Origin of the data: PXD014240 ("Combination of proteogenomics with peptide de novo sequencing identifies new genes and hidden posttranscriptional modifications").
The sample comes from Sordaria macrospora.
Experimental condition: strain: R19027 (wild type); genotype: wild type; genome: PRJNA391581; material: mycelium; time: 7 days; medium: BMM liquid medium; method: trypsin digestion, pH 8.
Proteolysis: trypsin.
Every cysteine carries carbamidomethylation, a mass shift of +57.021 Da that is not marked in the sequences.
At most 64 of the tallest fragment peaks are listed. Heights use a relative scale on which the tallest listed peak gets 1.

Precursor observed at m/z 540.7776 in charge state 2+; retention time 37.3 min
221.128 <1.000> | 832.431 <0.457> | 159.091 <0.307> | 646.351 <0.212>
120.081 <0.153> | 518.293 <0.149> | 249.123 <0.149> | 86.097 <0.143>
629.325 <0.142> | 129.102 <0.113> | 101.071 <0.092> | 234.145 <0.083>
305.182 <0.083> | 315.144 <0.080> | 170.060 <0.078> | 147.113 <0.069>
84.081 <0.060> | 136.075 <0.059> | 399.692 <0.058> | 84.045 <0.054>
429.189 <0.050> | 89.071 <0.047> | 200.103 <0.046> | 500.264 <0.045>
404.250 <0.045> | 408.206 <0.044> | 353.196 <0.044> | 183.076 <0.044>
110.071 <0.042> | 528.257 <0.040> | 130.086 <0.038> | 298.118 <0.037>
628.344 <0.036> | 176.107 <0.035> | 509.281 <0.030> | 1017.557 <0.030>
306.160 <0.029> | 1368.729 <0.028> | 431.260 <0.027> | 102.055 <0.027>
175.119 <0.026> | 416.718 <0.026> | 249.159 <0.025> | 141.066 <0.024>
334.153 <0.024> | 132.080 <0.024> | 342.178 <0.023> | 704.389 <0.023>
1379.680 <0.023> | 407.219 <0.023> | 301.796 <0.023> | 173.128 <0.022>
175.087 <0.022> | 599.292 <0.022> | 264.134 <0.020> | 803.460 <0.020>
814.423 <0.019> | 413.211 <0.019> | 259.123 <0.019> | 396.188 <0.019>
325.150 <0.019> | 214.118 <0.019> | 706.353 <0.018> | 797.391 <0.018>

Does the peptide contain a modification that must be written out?
No, none.

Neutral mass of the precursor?
It comes to 1079.541 Da, via (m/z − 1.00728) × 2.

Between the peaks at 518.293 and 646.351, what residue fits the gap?
Gap: 128.058 | Match: glutamine (Q) | Residue mass: 128.059

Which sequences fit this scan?
TFWQNVASK (99%)

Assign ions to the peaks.
147.113 is y(1) +K; 234.145 is y(2) +S; 305.182 is y(3) +A; 404.250 is y(4) +V; 518.293 is y(5) +N; 646.351 is y(6) +Q; 832.431 is y(7) +W; 416.718 is y(7)²⁺; 249.123 is b(2) +TF; 129.102 is y(1)-H2O; 130.086 is y(1)-NH3; 628.344 is y(6)-H2O; 629.325 is y(6)-NH3; 814.423 is y(7)-H2O; 408.206 is y(7)-NH3²⁺; 221.128 is a(2); 214.118 is int NV; 306.160 is int FW-CO; 315.144 is int WQ; 334.153 is int FW; 342.178 is int QNV; 413.211 is int QNVA; 429.189 is int WQN; 528.257 is int WQNV; 84.045 is immonium Q-NH3; 84.081 is immonium K-NH3; 101.071 is immonium Q; 120.081 is immonium F; 159.091 is immonium W

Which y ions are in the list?
y1, y2, y3, y4, y5, y6 and y7.

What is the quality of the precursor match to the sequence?
Expected m/z 540.7773; deviation +0.6 ppm.

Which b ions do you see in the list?
b2.

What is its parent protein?
cellulase (SMACR_01445, A0A8S8ZUE1), residues 349 to 357.